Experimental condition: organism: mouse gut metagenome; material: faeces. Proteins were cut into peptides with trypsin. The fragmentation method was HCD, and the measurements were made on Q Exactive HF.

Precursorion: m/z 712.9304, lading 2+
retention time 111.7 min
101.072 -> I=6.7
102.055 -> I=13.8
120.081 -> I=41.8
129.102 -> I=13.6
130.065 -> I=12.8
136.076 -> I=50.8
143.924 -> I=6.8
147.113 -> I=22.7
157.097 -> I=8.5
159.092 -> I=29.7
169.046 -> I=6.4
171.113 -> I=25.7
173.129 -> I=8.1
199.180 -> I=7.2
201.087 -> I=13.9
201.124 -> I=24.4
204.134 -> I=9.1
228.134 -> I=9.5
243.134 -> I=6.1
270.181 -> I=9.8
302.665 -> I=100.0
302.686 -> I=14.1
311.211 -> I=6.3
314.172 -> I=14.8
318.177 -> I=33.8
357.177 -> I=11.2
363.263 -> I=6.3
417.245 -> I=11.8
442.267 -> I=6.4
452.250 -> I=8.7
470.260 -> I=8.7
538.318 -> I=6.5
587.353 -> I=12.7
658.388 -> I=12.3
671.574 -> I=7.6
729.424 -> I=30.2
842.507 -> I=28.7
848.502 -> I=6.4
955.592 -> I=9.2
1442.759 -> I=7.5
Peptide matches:
#1 IGVAELIAAGLVNGK, secure
Modified residues: none
Theoretical neutral mass: 1423.8399 Da
Error: +4.5 ppm
Intensity explained: 44%
Observed mass: 1423.846 Da
Interpreted peaks:
mz,ion
318.18,y3
729.42,y8
842.51,y9
171.11,b2
147.11,y1
314.17,internal AEL
102.06,E immonium
129.10,y1-H2O
587.35,y6
658.39,y7
417.25,y4
357.18,internal GVAE
270.18,b3
228.13,internal GVA
955.59,y10
204.13,y2
470.26,b5
452.25,b5-H2O
442.27,a5